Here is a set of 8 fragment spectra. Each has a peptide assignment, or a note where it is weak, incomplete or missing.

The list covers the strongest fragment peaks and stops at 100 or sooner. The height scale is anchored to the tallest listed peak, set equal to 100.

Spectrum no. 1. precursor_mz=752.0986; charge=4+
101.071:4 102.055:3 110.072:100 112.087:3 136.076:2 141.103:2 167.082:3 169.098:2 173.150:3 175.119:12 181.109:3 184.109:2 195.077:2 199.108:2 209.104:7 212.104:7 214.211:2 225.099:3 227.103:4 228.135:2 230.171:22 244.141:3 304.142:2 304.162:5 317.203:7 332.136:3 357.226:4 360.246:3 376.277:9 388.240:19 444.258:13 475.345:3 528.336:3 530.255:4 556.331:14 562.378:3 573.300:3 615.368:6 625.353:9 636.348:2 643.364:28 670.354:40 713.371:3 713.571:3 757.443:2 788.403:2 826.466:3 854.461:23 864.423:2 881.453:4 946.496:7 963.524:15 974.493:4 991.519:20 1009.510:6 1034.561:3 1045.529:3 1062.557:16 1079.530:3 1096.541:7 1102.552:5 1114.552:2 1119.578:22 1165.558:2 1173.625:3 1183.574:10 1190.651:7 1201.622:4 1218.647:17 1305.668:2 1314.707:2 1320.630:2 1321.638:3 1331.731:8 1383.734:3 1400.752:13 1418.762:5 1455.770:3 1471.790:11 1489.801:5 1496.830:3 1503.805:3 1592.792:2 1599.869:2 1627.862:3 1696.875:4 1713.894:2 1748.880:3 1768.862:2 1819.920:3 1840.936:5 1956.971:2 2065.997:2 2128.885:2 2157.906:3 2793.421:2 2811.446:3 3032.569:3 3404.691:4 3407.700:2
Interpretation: (+229.16)-SAPASPNHAGVLSAHSSGAQT(+79.97)PESLS(+79.97)R (prob. 0.45); alternatively (+229.16)-SAPASPNHAGVLSAHS(+79.97)SGAQTPESLS(+79.97)R (prob. 0.40); alternatively (+229.16)-SAPASPNHAGVLSAHSS(+79.97)GAQTPESLS(+79.97)R (prob. 0.10)
Neutral mass: 3004.365 Da
Labelled peaks (first sequence): 175.119: y1 | 317.203: b1 | 388.240: b2 | 556.331: b4 | 643.364: b5 | 854.461: b7 | 991.519: b8 | 1062.557: b9 | 1119.578: b10 | 1218.647: b11 | 1331.731: b12 | 1418.762: b13 | 1489.801: b14 | 1713.894: b16 | 244.141: y2-H3PO4 | 357.226: y3-H3PO4 | 444.258: y4-H3PO4 | 573.300: y5-H3PO4 | 670.354: y6-H3PO4 | 625.353: b5-H2O | 974.493: b8-NH3 | 1045.529: b9-NH3 | 1102.552: b10-NH3 | 1201.622: b11-NH3 | 1314.707: b12-NH3 | 1400.752: b13-H2O | 1471.790: b14-H2O | 1696.875: b16-NH3 | 1840.936: b18-NH3 | 360.246: a2 | 528.336: a4 | 615.368: a5 | 826.466: a7 | 963.524: a8 | 1034.561: a9 | 1190.651: a11 | 141.103: AP-CO internal | 169.098: AP internal | 181.109: HA-CO internal | 184.109: PN-CO internal | 199.108: PE-CO internal | 209.104: HA internal | 212.104: PN internal | 225.099: HS internal | 227.103: PE internal | 228.135: AGV internal | 101.071: imm Q | 102.055: imm E | 110.072: imm H | 112.087: imm R-NH3 | 230.171: cleaved tag

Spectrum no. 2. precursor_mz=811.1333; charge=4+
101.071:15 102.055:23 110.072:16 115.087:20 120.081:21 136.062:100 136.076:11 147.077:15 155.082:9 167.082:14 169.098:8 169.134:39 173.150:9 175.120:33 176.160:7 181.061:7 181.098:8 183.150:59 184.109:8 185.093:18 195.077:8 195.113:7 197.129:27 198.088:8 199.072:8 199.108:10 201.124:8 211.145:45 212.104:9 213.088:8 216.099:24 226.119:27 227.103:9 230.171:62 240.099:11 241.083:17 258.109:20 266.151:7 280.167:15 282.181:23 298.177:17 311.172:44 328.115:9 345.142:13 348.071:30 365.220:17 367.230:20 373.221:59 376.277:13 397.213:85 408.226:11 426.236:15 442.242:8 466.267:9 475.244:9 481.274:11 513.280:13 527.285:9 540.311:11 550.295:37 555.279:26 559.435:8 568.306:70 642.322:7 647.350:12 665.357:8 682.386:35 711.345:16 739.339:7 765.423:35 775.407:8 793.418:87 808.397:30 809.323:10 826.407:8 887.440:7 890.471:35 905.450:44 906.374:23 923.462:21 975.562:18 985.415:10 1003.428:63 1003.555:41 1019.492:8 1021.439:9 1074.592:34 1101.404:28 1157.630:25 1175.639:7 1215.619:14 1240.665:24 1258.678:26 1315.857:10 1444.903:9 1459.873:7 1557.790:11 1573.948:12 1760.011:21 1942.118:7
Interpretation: (+229.16)-HGGSPQPLATTPLSQEPVNPPS(+79.97)EAS(+79.97)PTR (prob. 0.60); alternatively (+229.16)-HGGSPQPLATT(+79.97)PLSQEPVNPPSEAS(+79.97)PTR (prob. 0.30); alternatively (+229.16)-HGGSPQPLATTPLS(+79.97)QEPVNPPSEAS(+79.97)PTR (prob. 0.05)
Neutral mass: 3240.504 Da
Labelled peaks (first sequence): 175.120: y1 | 373.221: y3 | 1101.404: y9 | 367.230: b1 | 481.274: b3 | 568.306: b4 | 665.357: b5 | 793.418: b6 | 397.213: b6^2 | 890.471: b7 | 1003.555: b8 | 1074.592: b9 | 1175.639: b10 | 442.242: y4-H3PO4 | 513.280: y5-H3PO4 | 642.322: y6-H3PO4 | 809.323: y7-H3PO4 | 906.374: y8-H3PO4 | 1003.428: y9-H3PO4 | 550.295: b4-H2O | 647.350: b5-H2O | 775.407: b6-H2O | 1157.630: b10-H2O | 1258.678: b11-H2O | 540.311: a4 | 765.423: a6 | 975.562: a8 | 280.167: PLS-H2O internal | 282.181: PLA internal | 298.177: PLS internal | 311.172: PVN internal | 345.142: SQE internal | 408.226: PVNP internal | 426.236: PLSQ internal | 555.279: PLSQE internal | 101.071: imm Q | 102.055: imm E | 110.072: imm H | 230.171: cleaved tag

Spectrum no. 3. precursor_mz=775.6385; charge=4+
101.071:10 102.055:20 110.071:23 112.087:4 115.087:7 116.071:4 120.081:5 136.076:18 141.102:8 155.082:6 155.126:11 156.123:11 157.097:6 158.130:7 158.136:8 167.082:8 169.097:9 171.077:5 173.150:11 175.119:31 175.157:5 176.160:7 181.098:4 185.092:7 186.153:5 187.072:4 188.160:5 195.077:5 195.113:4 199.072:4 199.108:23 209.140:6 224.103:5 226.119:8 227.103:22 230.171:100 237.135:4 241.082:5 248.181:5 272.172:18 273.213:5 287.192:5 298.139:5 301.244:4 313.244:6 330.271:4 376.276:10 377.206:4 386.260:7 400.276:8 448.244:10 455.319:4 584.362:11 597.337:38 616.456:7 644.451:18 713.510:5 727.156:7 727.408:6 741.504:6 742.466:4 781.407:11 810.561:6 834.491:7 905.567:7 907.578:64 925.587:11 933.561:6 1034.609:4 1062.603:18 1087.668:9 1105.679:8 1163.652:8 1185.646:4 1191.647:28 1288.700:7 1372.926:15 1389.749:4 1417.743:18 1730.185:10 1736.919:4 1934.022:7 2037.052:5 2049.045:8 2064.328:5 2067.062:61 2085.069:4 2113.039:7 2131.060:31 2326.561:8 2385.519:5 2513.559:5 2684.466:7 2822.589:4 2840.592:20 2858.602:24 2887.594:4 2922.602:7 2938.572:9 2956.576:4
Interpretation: (+229.16)-GK(+229.16)PPSPT(+79.97)PWSGSNM(+15.99)K(+229.16)S(+79.97)PPVER (prob. 0.35); alternatively (+229.16)-GK(+229.16)PPSPT(+79.97)PWS(+79.97)GSNM(+15.99)K(+229.16)SPPVER (prob. 0.20); alternatively (+229.16)-GK(+229.16)PPS(+79.97)PTPWSGSNM(+15.99)K(+229.16)S(+79.97)PPVER (prob. 0.10); alternatively (+229.16)-GK(+229.16)PPSPT(+79.97)PWSGS(+79.97)NM(+15.99)K(+229.16)SPPVER (prob. 0.05)
Neutral mass: 3098.525 Da
Labelled peaks (first sequence): 175.119: y1 | 597.337: y5 | 287.192: b1 | 644.451: b2 | 741.504: b3 | 925.587: b5 | 907.578: b5-H2O | 1105.679: b7-H3PO4 | 1185.646: b7-H2O | 616.456: a2 | 713.510: a3 | 102.055: imm E | 112.087: imm R-NH3 | 230.171: cleaved tag

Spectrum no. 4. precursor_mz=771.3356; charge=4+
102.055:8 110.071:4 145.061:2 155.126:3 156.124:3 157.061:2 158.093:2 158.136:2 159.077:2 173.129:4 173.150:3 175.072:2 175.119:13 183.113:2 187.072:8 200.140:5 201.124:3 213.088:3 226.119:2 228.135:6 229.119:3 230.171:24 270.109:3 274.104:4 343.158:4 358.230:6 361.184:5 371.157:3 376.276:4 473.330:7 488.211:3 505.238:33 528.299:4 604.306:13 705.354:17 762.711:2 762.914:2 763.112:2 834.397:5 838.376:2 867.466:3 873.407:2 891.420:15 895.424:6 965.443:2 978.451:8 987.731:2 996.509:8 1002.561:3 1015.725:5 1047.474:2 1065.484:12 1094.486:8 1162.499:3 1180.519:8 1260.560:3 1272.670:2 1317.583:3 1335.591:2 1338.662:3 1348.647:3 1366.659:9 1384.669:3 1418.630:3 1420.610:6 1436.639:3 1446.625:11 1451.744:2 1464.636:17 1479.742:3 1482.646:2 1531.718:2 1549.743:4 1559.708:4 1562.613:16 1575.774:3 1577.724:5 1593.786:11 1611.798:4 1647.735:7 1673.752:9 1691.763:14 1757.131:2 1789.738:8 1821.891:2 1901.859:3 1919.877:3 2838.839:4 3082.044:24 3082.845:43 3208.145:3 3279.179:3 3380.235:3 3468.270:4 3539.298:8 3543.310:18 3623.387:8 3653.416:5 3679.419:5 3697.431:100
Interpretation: (+229.16)-QTS(+79.97)NRS(+79.97)EPSGEINIDSSGETVGSGER (prob. 0.50); alternatively (+229.16)-QT(+79.97)SNRS(+79.97)EPSGEINIDSSGETVGSGER (prob. 0.40)
Neutral mass: 3081.313 Da
Labelled peaks (first sequence): 175.119: y1 | 361.184: y3 | 505.238: y5 | 604.306: y6 | 705.354: y7 | 834.397: y8 | 891.420: y9 | 978.451: y10 | 1065.484: y11 | 1180.519: y12 | 358.230: b1 | 1562.613: b11 | 1789.738: b13 | 158.093: y1-NH3 | 488.211: y5-NH3 | 873.407: y9-H2O | 1047.474: y11-H2O | 1162.499: y12-H2O | 528.299: b3-H3PO4 | 965.443: b6-H3PO4 | 1094.486: b7-H3PO4 | 1335.591: b10-H3PO4 | 1464.636: b11-H3PO4 | 1577.724: b12-H3PO4 | 1691.763: b13-H3PO4 | 1919.877: b15-H3PO4 | 274.104: SGE internal | 371.157: EPSG internal | 102.055: imm E | 230.171: cleaved tag

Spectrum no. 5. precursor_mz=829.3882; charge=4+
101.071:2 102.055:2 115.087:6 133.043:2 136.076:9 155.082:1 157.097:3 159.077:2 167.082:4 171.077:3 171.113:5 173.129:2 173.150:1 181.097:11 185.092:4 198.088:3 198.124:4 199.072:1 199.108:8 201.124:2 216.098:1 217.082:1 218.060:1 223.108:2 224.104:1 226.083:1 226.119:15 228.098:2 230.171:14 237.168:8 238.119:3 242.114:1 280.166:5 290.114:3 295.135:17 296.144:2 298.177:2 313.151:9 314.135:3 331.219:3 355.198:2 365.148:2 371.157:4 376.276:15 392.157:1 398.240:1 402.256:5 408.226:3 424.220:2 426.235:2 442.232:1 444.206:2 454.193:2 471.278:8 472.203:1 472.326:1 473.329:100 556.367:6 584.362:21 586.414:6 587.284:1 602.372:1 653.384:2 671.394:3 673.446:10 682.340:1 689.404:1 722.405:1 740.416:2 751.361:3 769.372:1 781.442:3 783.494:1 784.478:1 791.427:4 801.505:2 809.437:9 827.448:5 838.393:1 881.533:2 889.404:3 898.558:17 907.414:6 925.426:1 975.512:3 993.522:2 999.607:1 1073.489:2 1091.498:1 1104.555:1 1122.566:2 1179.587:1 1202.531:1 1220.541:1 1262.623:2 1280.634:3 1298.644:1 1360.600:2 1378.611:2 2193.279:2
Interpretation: (+229.16)-TAS(+79.97)ISSS(+79.97)PSEGTPTVGSYGC(+57.02)TPQSLPK(+229.16) (prob. 0.40); alternatively (+229.16)-TAS(+79.97)ISS(+79.97)SPSEGTPTVGSYGC(+57.02)TPQSLPK(+229.16) (prob. 0.30); alternatively (+229.16)-TAS(+79.97)ISSSPSEGT(+79.97)PTVGSYGC(+57.02)TPQSLPK(+229.16) (prob. 0.10)
Neutral mass: 3313.524 Da
Labelled peaks (first sequence): 376.276: y1 | 473.329: y2 | 237.168: y2^2 | 586.414: y3 | 673.446: y4 | 801.505: y5 | 898.558: y6 | 999.607: y7 | 331.219: b1 | 402.256: b2 | 682.340: b4 | 769.372: b5 | 783.494: y5-H2O | 784.478: y5-NH3 | 881.533: y6-NH3 | 471.278: b3-H3PO4 | 584.362: b4-H3PO4 | 671.394: b5-H3PO4 | 751.361: b5-H2O | 838.393: b6-H2O | 925.426: b7-H3PO4 | 157.097: VG internal | 159.077: GT internal | 167.082: PS-H2O internal | 171.113: TP-CO internal | 173.129: IS-CO internal | 181.097: TP-H2O internal | 185.092: PS internal | 198.088: QS-H2O internal | 198.124: PQ-CO internal | 199.072: SE-H2O internal | 199.108: TP internal | 201.124: IS internal | 216.098: QS internal | 217.082: SE internal | 218.060: GC(+57.02) internal | 226.119: PQ internal | 280.166: PTV-H2O internal | 298.177: PTV internal | 313.151: PQS internal | 314.135: PSE internal | 355.198: PTVG internal | 365.148: GSYG internal | 371.157: PSEG internal | 426.235: PQSL internal | 442.232: PTVGS internal | 472.203: PSEGT internal | 101.071: imm Q | 102.055: imm E | 133.043: imm C(cam) | 136.076: imm Y | 230.171: cleaved tag

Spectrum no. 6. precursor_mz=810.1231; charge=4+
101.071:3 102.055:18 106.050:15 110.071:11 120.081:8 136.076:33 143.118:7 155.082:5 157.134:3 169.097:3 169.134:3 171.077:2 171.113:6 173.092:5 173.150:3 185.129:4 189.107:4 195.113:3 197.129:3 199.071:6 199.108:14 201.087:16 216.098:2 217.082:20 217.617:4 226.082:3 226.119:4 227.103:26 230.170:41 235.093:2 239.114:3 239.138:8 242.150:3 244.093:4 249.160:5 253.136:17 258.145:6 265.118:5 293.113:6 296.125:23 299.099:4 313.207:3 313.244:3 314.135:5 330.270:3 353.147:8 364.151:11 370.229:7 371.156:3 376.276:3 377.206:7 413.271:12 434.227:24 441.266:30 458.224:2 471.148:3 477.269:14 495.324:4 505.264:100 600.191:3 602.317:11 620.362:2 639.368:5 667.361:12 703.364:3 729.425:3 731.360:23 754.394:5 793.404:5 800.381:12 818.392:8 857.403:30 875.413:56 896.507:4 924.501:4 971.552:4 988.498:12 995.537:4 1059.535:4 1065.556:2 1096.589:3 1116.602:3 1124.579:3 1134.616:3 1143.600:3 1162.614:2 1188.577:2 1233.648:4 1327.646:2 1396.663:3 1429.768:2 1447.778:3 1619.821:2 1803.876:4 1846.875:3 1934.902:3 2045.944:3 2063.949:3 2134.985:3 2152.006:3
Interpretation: (+229.16)-M(+15.99)GAPESGLAEYLFDK(+229.16)HTLGDS(+79.97)DNES (prob. 0.60); alternatively (+229.16)-M(+15.99)GAPESGLAEYLFDK(+229.16)HT(+79.97)LGDSDNES (prob. 0.35)
Neutral mass: 3236.463 Da
Labelled peaks (first sequence): 106.050: y1 | 235.093: y2 | 377.206: b1 | 434.227: b2 | 505.264: b3 | 602.317: b4 | 731.360: b5 | 818.392: b6 | 875.413: b7 | 988.498: b8 | 1059.535: b9 | 1188.577: b10 | 217.082: y2-H2O | 2152.006: y17-H3PO4 | 370.229: b2-CH4SO | 441.266: b3-CH4SO | 667.361: b5-CH4SO | 754.394: b6-CH4SO | 800.381: b6-H2O | 857.403: b7-H2O | 924.501: b8-CH4SO | 995.537: b9-CH4SO | 1124.579: b10-CH4SO | 477.269: a3 | 703.364: a5 | 143.118: GL-CO internal | 157.134: LA-CO internal | 169.097: AP internal | 171.113: GL internal | 173.092: AE-CO internal | 185.129: LA internal | 199.108: PE-CO internal | 201.087: AE internal | 216.098: NE-CO internal | 226.082: NE-H2O internal | 226.119: GAP internal | 227.103: PE internal | 239.114: HT internal | 242.150: GLA internal | 244.093: NE internal | 258.145: SGL internal | 265.118: EY-CO internal | 293.113: EY internal | 296.125: PES-H2O internal | 314.135: PES internal | 364.151: AEY internal | 371.156: PESG internal | 495.324: K(+229.16)H internal | 620.362: FDK(+229.16) internal | 102.055: imm E | 110.071: imm H | 120.081: imm F | 136.076: imm Y | 230.170: cleaved tag

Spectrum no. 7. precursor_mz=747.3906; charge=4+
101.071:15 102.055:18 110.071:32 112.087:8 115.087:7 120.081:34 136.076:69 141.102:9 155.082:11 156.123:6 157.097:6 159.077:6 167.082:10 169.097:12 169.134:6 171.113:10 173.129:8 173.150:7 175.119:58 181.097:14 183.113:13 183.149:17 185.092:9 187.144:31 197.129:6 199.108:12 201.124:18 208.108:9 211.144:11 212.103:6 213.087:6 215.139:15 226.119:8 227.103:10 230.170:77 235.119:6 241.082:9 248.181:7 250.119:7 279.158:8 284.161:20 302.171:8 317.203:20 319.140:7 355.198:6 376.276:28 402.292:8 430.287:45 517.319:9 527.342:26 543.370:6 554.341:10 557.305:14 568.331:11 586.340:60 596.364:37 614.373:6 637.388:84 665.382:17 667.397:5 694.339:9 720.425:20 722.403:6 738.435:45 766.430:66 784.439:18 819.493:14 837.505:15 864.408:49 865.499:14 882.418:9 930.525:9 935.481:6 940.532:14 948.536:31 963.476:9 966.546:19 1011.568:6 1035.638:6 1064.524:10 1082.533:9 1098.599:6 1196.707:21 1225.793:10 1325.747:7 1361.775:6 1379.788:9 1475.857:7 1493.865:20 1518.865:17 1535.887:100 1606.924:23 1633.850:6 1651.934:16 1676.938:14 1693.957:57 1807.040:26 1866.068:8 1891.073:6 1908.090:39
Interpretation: (+229.16)-SLSS(+79.97)PTVTLSAPLEGAK(+229.16)DS(+79.97)PVRR (prob. 0.98)
Bonds covered: 9 of 22 | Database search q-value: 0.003 | Neutral mass: 2985.533 Da
Labelled peaks: 175.119: y1 | 527.342: y4 | 694.339: y5 | 1633.850: y12 | 317.203: b1 | 430.287: b2 | 517.319: b3 | 882.418: b6 | 1082.533: b8 | 596.364: y5-H3PO4 | 1196.707: y9-H3PO4 | 1325.747: y10-H3PO4 | 1535.887: y12-H3PO4 | 1606.924: y13-H3PO4 | 1693.957: y14-H3PO4 | 1807.040: y15-H3PO4 | 1908.090: y16-H3PO4 | 586.340: b4-H3PO4 | 784.439: b6-H3PO4 | 864.408: b6-H2O | 963.476: b7-H2O | 1064.524: b8-H2O | 402.292: a2 | 284.161: TVT-H2O internal | 302.171: TVT internal | 102.055: imm E | 112.087: imm R-NH3 | 230.170: cleaved tag

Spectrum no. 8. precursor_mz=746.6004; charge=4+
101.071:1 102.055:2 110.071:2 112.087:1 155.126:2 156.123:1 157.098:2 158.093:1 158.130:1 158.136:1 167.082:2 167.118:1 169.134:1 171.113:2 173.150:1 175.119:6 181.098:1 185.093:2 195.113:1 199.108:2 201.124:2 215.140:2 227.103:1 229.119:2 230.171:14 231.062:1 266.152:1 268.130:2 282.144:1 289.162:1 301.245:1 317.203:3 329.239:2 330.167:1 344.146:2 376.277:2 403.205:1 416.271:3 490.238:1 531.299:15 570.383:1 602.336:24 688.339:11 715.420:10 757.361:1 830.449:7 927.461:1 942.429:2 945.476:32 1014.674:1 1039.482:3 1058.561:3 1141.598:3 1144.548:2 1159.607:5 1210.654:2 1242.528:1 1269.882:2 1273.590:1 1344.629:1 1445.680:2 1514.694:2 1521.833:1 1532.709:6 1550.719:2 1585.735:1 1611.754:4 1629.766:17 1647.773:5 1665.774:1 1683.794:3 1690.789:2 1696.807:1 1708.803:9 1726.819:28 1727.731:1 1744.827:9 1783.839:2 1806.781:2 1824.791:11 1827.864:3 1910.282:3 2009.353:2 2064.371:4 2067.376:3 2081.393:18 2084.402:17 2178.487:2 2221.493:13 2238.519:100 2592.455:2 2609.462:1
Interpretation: (+229.16)-SVDALDDLTPPSTAESGSRS(+79.97)PTSNGGR (prob. 0.85); alternatively (+229.16)-SVDALDDLTPPSTAES(+79.97)GSRSPTSNGGR (prob. 0.10); alternatively (+229.16)-SVDALDDLTPPSTAESGS(+79.97)RSPTSNGGR (prob. 0.05)
Bonds covered: 16 of 26 | Neutral mass: 2982.372 Da
Labelled peaks (first sequence): 175.119: y1 | 289.162: y3 | 403.205: y4 | 490.238: y5 | 688.339: y7 | 1242.528: y12 | 1727.731: y17 | 1824.791: y18 | 317.203: b1 | 416.271: b2 | 531.299: b3 | 602.336: b4 | 715.420: b5 | 830.449: b6 | 945.476: b7 | 1058.561: b8 | 1159.607: b9 | 158.093: y1-NH3 | 757.361: y8-H3PO4 | 1144.548: y12-H3PO4 | 1273.590: y13-H3PO4 | 1344.629: y14-H3PO4 | 1445.680: y15-H3PO4 | 1532.709: y16-H3PO4 | 1629.766: y17-H3PO4 | 1726.819: y18-H3PO4 | 1806.781: y18-H2O | 1827.864: y19-H3PO4 | 927.461: b7-H2O | 1141.598: b9-H2O | 157.098: PS-CO internal | 167.082: PS-H2O internal | 167.118: PP-CO internal | 171.113: TP-CO internal | 181.098: TP-H2O internal | 185.093: PS internal | 195.113: PP internal | 199.108: TP internal | 201.124: LD-CO internal | 215.140: LT internal | 229.119: LD internal | 231.062: DD internal | 282.144: PPS internal | 330.167: DLT internal | 344.146: LDD internal | 102.055: imm E | 112.087: imm R-NH3 | 230.171: cleaved tag

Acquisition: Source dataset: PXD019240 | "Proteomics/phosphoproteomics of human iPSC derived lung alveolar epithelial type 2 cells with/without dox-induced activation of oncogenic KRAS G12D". organism=Homo sapiens. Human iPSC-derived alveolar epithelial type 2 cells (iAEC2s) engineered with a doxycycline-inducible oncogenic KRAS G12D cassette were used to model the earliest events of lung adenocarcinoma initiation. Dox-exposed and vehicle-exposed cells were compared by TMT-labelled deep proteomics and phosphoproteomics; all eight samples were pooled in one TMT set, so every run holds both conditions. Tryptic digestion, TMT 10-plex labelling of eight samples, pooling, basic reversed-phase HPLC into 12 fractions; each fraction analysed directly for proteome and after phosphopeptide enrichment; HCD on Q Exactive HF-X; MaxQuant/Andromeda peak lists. The proteins were cleaved with trypsin. MS instrument: Q Exactive HF-X. Note that fragments of known charge are reported as if singly charged.